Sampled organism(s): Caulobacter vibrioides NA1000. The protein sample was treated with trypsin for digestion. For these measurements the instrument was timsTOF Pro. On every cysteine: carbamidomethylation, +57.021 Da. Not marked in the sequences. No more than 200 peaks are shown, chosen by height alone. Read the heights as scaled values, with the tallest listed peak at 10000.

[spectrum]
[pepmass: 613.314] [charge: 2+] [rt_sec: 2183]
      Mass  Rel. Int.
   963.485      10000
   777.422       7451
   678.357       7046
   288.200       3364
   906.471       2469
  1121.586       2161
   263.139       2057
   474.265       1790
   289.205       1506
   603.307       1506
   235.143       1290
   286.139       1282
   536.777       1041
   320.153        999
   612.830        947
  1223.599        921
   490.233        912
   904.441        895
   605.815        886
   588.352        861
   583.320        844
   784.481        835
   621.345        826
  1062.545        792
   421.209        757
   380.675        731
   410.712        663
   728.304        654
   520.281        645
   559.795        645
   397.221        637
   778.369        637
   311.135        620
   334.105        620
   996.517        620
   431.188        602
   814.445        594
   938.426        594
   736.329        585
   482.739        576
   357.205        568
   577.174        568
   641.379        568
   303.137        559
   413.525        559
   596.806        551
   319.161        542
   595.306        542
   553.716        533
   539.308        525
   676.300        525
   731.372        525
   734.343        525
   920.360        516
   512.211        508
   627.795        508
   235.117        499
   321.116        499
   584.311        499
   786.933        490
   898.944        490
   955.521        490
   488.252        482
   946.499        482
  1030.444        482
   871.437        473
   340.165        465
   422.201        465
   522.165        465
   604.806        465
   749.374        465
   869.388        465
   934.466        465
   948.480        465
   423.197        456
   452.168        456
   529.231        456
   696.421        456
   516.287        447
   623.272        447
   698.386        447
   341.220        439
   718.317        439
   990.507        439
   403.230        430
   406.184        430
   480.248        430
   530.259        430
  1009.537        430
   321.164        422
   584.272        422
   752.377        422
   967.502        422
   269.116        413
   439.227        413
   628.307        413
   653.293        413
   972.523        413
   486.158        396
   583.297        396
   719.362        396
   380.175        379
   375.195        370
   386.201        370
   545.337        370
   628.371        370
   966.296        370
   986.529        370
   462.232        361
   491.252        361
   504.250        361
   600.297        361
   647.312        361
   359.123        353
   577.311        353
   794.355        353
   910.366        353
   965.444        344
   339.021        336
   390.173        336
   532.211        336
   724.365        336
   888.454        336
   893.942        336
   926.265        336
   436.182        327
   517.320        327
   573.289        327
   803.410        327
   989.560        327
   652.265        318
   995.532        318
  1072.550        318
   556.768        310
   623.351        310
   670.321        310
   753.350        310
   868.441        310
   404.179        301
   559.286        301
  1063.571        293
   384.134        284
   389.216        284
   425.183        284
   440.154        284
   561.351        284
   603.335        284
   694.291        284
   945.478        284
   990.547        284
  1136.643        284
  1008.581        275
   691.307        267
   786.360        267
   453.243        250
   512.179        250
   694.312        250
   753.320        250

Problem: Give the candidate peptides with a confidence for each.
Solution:
1. YVGEVGFADLR, probability 99%

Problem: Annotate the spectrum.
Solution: 963.485 [y9+], 777.422 [y7+], 678.357 [y6+], 288.200 [y2+], 906.471 [y8+], 263.139 [b2+], 474.265 [y4+], 289.205 [y2+ M+1], 235.143 [a2+], 286.139 [VGE internal], 621.345 [y5+], 1062.545 [y10+], 431.188 [b4-H2O+], 938.426 [b9+], 734.343 [b7-H2O+], 604.806 [parent-NH3++], 403.230 [y3+], 530.259 [b5-H2O+], 386.201 [y3-NH3+], 888.454 [y8-H2O+], 389.216 [y7++], 603.335 [y5-H2O+], 945.478 [y9-H2O+]

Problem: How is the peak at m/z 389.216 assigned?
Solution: The m/z 389.216 peak is y7++, meaning the last 7 residues (VGFADLR), charge 2+.